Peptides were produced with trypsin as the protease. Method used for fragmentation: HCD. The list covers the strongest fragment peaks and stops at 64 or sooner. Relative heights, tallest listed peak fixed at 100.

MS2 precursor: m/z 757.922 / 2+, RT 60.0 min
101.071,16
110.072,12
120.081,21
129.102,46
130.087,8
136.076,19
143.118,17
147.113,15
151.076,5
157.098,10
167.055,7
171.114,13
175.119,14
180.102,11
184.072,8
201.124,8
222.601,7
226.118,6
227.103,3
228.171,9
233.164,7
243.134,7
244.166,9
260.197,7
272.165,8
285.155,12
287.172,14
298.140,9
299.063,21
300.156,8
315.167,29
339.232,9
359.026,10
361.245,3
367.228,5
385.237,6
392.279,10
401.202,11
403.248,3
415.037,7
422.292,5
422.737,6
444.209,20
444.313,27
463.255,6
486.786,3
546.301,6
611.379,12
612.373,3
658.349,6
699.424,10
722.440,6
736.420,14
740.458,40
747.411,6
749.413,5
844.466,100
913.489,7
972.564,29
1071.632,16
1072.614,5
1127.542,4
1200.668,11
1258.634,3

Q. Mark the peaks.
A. 175.12 y1 +R; 747.41 y6; 844.47 y7 +P; 422.74 y7++; 972.56 y8 +K; 486.79 y8++; 1071.63 y9 +V; 1200.67 y10 +E; 315.17 b3 +[+43.0058]-TGL; 444.21 b4 +E; 184.07 b2-H2O; 287.17 a3; 749.41 precursor-NH3++; 300.16 int. GLE; 120.08 imm(F)

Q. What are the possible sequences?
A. [+43.0058]-TGLEVKPFITNPR (0.99)